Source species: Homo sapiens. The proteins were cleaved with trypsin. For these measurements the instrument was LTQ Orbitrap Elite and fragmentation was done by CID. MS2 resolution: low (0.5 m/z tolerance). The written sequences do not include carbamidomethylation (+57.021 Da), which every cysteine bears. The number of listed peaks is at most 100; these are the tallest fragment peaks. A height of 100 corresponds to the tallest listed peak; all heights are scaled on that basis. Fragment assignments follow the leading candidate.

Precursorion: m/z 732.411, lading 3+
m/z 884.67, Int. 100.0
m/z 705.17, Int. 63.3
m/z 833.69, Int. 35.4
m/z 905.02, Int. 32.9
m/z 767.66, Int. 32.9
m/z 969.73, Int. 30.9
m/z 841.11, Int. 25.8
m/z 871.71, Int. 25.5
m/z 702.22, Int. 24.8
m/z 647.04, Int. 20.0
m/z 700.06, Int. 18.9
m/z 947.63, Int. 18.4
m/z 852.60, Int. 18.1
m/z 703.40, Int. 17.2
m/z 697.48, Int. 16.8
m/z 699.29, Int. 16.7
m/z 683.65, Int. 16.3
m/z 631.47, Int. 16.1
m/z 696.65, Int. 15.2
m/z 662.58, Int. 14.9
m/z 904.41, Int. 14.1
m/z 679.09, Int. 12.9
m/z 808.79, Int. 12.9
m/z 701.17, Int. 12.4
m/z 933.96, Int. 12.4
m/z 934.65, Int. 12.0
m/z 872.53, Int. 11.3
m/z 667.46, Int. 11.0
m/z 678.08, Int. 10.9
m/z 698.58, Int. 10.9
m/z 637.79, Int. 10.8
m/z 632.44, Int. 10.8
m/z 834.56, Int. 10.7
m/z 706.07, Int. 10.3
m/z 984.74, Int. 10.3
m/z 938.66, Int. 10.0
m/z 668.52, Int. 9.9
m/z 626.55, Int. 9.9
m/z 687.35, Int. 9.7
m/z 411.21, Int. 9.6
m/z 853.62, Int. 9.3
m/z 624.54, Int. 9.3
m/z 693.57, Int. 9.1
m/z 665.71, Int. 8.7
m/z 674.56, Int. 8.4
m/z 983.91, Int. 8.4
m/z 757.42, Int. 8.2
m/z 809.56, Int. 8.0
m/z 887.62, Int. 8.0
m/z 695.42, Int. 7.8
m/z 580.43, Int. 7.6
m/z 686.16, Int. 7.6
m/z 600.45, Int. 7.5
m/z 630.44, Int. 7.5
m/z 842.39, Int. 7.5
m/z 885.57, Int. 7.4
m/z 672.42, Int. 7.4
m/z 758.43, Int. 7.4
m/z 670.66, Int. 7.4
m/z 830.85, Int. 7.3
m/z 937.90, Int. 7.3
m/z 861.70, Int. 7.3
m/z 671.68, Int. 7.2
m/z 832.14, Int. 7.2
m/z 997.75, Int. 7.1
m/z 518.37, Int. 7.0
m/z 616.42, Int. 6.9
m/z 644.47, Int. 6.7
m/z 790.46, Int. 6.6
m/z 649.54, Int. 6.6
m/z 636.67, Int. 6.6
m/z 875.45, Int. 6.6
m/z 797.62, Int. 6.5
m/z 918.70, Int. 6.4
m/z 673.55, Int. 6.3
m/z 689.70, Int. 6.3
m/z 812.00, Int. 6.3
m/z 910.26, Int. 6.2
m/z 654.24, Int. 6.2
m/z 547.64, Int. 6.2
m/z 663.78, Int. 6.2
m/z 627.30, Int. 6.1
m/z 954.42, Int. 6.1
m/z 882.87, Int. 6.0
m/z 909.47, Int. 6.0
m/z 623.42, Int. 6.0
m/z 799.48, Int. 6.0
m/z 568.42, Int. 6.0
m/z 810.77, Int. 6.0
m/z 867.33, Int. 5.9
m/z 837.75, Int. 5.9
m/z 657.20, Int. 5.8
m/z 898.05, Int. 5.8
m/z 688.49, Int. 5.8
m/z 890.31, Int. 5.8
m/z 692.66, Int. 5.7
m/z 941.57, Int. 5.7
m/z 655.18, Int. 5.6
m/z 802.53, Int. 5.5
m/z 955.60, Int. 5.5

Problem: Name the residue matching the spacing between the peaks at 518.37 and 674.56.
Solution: Gap of 156.19 observed, consistent with residue mass 156.10 for arginine (R).

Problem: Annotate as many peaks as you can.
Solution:
m/z 518.37: y4
m/z 674.56: y5 +R
m/z 887.62: y7 +NV
m/z 662.58: y11++
m/z 767.66: y13++ +IP
m/z 841.11: y14++ +M[Oxidation]
m/z 884.67: y15++ +S
m/z 933.96: y16++ +V
m/z 969.73: y17++ +A
m/z 411.21: b4-NH3
m/z 757.42: b7-H2O

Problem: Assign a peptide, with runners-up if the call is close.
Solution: QEAVSM[Oxidation]IPPLLLNVRPHHK (95%)

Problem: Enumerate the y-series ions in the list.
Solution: y4, y5, y7, y11, y13, y14, y15, y16 and y17.

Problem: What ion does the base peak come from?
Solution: m/z 884.67 is assigned as y15++, that is, the last 15 residues (SMIPPLLLNVRPHHK), charge 2+.

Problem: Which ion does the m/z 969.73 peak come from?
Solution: m/z 969.73 is labelled y17++, which refers to the last 17 residues (AVSMIPPLLLNVRPHHK), charge 2+.